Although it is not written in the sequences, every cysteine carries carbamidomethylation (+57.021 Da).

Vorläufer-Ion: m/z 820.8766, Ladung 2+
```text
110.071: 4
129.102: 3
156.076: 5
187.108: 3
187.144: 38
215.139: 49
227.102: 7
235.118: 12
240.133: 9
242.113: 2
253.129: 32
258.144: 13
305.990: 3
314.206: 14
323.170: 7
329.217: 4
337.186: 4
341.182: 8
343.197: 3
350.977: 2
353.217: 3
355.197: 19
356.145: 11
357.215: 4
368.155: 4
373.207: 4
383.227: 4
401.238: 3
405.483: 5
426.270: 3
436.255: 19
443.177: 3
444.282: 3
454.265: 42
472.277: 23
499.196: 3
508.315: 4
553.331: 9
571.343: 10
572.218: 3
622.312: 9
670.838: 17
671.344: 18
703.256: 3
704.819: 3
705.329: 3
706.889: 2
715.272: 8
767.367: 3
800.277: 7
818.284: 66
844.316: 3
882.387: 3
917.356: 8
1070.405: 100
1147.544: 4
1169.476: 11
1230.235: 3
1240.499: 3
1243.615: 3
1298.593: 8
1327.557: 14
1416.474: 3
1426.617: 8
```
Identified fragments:
m/z 156.076: y1
m/z 253.129: y2
m/z 368.155: y3
m/z 499.196: y4
m/z 715.272: y6
m/z 844.316: y7
m/z 1070.405: y9
m/z 1169.476: y10
m/z 1327.557: y12
m/z 1426.617: y13
m/z 215.139: b2
m/z 314.206: b3
m/z 401.238: b4
m/z 472.277: b5
m/z 571.343: b6
m/z 235.118: y2-H2O
m/z 383.227: b4-H2O
m/z 454.265: b5-H2O
m/z 553.331: b6-H2O
m/z 187.144: a2
m/z 444.282: a5
m/z 187.108: int. VS
m/z 227.102: int. PE
m/z 240.133: int. VSA-H2O
m/z 258.144: int. VSA
m/z 355.197: int. SAVP
m/z 356.145: int. PEE
m/z 357.215: int. VSAV
m/z 443.177: int. PEES
m/z 572.218: int. PEESE
m/z 703.256: int. PEESEM
m/z 110.071: imm H
Plausible peptides: {"TLVSAVPEESEMDPH": "99%"}
Modified residues: none | Chemical formula: C69H109N17O27S | Calculated mass: 1639.7400 Da | Precursor error: -0.8 ppm | Backbone bonds with an ion: 11 of 14

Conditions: Source organism: Homo sapiens. Note that fragmentation was by HCD.